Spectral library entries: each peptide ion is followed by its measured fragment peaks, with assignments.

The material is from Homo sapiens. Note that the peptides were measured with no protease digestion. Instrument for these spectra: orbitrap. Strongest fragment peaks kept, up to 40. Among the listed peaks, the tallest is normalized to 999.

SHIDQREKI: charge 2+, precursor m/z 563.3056
84.044 = 57 [Imm-E-H2O]
84.082 = 90 [Imm-K-NH3]
86.097 = 76 [Imm-L/I]
93.934 = 13
110.071 = 86 [Imm-H]
129.103 = 153
152.083 = 18
166.061 = 55
167.093 = 25
179.094 = 16
195.088 = 35
197.104 = 107 [a2]
207.088 = 45 [b2-H2O]
208.072 = 133
223.157 = 23 [int HI-CO]
225.099 = 999 [b2]
226.157 = 15
240.135 = 14
240.986 = 12
251.148 = 15 [int HI]
260.196 = 18 [y2]
338.182 = 156 [b3]
387.045 = 19
453.209 = 80 [b4]
455.680 = 14
497.758 = 22 [b8^2+]
506.762 = 51
542.306 = 46 [int QREK]
545.339 = 15 [y4]
560.310 = 16
655.392 = 18 [y5-H2O]
656.383 = 18
657.341 = 38
673.398 = 352 [y5]
770.414 = 127 [y6-H2O]
788.427 = 415 [y6]
883.502 = 24 [y7-H2O]
901.510 = 554 [y7]
1038.569 = 73 [y8]
1125.605 = 295 [precursor]
Assignment confidence: 99%

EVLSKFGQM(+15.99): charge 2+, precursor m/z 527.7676
84.045 = 70 [Imm-E-H2O]
84.081 = 95 [Imm-K-NH3]
86.097 = 999 [Imm-L/I]
101.072 = 62 [Imm-Q]
102.055 = 90 [a1]
116.071 = 201
120.081 = 90 [Imm-F]
129.103 = 228
136.062 = 79
136.076 = 302
166.054 = 267 [y1]
173.093 = 89
173.129 = 59
182.082 = 63
183.113 = 297
185.165 = 54
187.108 = 132
199.181 = 183
201.124 = 751 [a2]
211.109 = 82 [b2-H2O]
215.138 = 69
217.155 = 51
218.214 = 119
227.176 = 232
229.118 = 162 [b2]
277.086 = 57 [y2-NH3]
284.124 = 187
302.135 = 77
333.156 = 60 [int FGQ]
356.219 = 66
431.261 = 100
498.202 = 113 [y4]
626.295 = 130 [y5]
649.331 = 66 [y6-CH4SO]
657.370 = 43
696.299 = 85 [y6-NH3]
713.331 = 393 [y6]
762.398 = 40
826.412 = 234 [y7]
909.494 = 50
Assignment confidence: 99%

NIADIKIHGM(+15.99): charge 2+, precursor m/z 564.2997
84.044 = 58
84.082 = 100 [Imm-K-NH3]
86.097 = 469 [Imm-L/I]
88.040 = 52 [Imm-D]
102.055 = 40 [y1-CH4SO]
110.072 = 369 [Imm-H]
120.081 = 335
129.102 = 285
136.076 = 247
141.102 = 44
155.118 = 100
159.077 = 71 [y2-CH4SO]
165.055 = 80
175.088 = 265
175.106 = 38
182.082 = 220
183.113 = 148
200.140 = 999 [a2]
201.124 = 60
203.103 = 52
215.139 = 41
223.075 = 74 [y2]
228.135 = 241 [b2]
239.114 = 78
269.113 = 83
296.134 = 42 [y3-CH4SO]
360.134 = 208 [y3]
473.218 = 90 [y4]
601.317 = 99 [y5]
610.316 = 51
626.399 = 243
678.397 = 79
714.395 = 119 [y6]
725.322 = 48
739.362 = 38
796.352 = 80
829.416 = 121 [y7]
836.463 = 165 [y8-CH4SO]
900.458 = 412 [y8]
1126.573 = 76
Assignment confidence: 99%